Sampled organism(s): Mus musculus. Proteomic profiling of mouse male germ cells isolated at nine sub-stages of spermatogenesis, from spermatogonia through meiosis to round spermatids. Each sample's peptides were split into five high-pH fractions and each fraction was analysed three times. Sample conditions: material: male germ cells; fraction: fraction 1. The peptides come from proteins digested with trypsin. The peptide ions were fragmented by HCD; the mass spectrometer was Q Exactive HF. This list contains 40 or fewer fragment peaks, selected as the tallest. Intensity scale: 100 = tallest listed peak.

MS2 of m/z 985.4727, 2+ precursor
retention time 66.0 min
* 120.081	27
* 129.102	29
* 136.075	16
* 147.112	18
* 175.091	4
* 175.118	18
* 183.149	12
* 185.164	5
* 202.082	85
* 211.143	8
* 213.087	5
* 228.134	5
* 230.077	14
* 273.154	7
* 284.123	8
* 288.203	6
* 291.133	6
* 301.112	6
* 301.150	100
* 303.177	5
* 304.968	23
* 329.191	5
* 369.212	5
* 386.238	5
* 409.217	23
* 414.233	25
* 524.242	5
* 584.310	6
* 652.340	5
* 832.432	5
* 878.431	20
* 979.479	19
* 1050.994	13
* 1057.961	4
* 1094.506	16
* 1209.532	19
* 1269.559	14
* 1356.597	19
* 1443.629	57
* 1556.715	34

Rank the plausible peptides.
SNVLLSFDDTPEKDSFR (0.99)

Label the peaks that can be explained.
120.08 = immonium F, 175.12 = y1, 202.08 = b2, 273.15 = a3, 284.12 = b3-NH3, 301.15 = b3, 386.24 = a4, 409.22 = y3, 414.23 = b4, 524.24 = y4, 652.34 = y5, 878.43 = y7, 979.48 = y8, 1094.51 = y9, 1209.53 = y10, 1356.60 = y11, 1443.63 = y12, 1556.72 = y13

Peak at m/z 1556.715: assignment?
It is y13 at m/z 1556.715: the last 13 residues (LSFDDTPEKDSFR), charge 1+.

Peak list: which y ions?
y1, y3, y4, y5, y7, y8, y9, y10, y11, y12 and y13.

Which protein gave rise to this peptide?
Tuberin (Tsc2, Q61037), residues 918 to 934.